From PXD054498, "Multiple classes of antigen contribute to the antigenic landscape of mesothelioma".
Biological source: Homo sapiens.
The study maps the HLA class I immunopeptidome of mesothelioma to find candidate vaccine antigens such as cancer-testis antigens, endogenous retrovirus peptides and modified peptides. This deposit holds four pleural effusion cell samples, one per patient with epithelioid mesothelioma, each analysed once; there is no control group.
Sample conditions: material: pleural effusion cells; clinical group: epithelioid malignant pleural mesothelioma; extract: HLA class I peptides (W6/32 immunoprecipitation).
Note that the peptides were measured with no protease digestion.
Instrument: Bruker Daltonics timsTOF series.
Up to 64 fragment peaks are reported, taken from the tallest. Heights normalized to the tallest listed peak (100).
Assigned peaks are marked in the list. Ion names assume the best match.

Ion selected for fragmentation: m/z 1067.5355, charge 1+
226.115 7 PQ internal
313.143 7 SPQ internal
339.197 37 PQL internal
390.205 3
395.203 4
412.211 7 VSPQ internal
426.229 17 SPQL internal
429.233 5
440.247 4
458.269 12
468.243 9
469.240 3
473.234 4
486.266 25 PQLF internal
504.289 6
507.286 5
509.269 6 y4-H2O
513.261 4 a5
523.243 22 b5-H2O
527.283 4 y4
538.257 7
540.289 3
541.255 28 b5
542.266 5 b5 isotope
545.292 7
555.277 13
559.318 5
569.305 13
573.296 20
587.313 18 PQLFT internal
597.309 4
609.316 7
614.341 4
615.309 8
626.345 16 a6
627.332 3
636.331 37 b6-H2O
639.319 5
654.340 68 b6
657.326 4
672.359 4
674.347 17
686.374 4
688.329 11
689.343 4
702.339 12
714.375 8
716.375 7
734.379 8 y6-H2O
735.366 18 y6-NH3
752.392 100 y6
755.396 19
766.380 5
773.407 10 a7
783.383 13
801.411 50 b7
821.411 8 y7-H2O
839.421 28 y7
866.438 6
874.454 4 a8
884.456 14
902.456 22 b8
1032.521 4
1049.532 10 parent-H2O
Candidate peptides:
  EVSPQLFTF, probability 99%
Modifications: none
Molecular formula: C51H74N10O15
Monoisotopic mass: 1066.5335 Da
Matched intensity: 67%
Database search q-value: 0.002
Protein: Kinesin-like protein KIF2A (KIF2A, O00139)
Location: 602-610
Taxon: Homo sapiens
Neutral mass: 1066.528 Da
Order not shown by the fragments: E1-V2, P4-Q5